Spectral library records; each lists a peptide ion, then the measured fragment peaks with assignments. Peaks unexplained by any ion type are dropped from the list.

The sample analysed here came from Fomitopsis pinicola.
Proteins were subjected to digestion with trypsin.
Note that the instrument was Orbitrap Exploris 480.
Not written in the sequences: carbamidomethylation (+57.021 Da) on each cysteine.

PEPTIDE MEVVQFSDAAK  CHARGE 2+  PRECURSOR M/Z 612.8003
120.081	11 "F immonium"
129.102	59 "y1-H2O+"
130.086	16 "y1-NH3+"
147.113	29 "y1+"
201.123	13 "y2-NH3+"
218.149	10 "y2+"
233.095	50 "a2+"
261.091	100 "b2+"
289.187	11 "y3+"
360.160	27 "b3+"
491.247	14 "y5+"
638.313	22 "y6+"
749.350	24 "y7-NH3+"
766.368	33 "y7+"
865.436	40 "y8+"
964.509	24 "y9+"
Estimated confidence: confident

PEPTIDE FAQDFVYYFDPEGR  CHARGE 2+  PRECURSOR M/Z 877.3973
120.081	23 "F immonium"
219.112	13 "b2+"
232.141	18 "y2+"
315.132	18 "internal AQD"
458.237	100 "y4+"
462.199	15 "b4+"
883.388	19 "y7+"
1046.460	45 "y8+"
1145.518	13 "y9+"
1292.604	16 "y10+"
Estimated confidence: confident

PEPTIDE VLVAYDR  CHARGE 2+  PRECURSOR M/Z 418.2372
136.076	19 "Y immonium"
175.119	43 "y1+"
185.165	80 "a2+"
213.160	39 "b2+"
273.121	6 "y2-NH3+"
290.145	4 "y2+"
436.185	6 "y3-NH3+"
453.211	12 "y3+"
524.247	42 "y4+"
623.315	100 "y5+"
736.404	18 "y6+"
Estimated confidence: confident